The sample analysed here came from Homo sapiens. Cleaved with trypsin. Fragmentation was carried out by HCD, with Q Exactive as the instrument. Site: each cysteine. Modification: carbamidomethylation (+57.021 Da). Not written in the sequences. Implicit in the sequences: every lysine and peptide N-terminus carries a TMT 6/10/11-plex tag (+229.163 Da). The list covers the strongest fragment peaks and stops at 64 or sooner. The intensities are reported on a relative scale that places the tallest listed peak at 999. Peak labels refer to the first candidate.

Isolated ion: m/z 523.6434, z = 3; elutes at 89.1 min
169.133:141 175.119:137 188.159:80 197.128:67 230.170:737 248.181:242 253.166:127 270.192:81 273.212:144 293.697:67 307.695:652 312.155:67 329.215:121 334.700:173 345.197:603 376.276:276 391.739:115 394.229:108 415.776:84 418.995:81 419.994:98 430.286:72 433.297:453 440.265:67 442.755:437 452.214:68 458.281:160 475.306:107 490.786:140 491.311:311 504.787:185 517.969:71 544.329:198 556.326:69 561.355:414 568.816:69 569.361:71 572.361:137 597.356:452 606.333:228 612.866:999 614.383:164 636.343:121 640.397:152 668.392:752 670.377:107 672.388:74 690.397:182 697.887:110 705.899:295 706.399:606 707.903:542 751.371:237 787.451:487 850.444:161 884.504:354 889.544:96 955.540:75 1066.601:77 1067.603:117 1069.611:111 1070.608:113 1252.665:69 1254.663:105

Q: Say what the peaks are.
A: [(376.28, "y1"), (433.30, "y2"), (561.36, "y3"), (690.40, "y4"), (787.45, "y5"), (394.23, "y5²⁺"), (884.50, "y6"), (442.76, "y6²⁺"), (955.54, "y7"), (556.33, "y8²⁺"), (612.87, "y9²⁺"), (345.20, "b1"), (458.28, "b2"), (614.38, "b3"), (307.70, "b3²⁺"), (391.74, "b5²⁺"), (440.27, "b6²⁺"), (504.79, "b7²⁺"), (568.82, "b8²⁺"), (544.33, "y3-NH3"), (672.39, "y4-H2O"), (597.36, "b3-NH3"), (668.39, "b4-NH3"), (334.70, "b4-NH3²⁺"), (430.29, "a2"), (517.97, "p-NH3³⁺"), (270.19, "LR internal"), (452.21, "PPEQ internal"), (230.17, "tag ion")]

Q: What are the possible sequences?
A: DLRAPPEQGK, probability 99%

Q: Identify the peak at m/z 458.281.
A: The ion b2 gives the peak at m/z 458.281; it corresponds to the first 2 residues (DL), charge 1+.

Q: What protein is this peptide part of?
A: Sterol O-acyltransferase 1 (SOAT1, P35610), residues 111 to 120.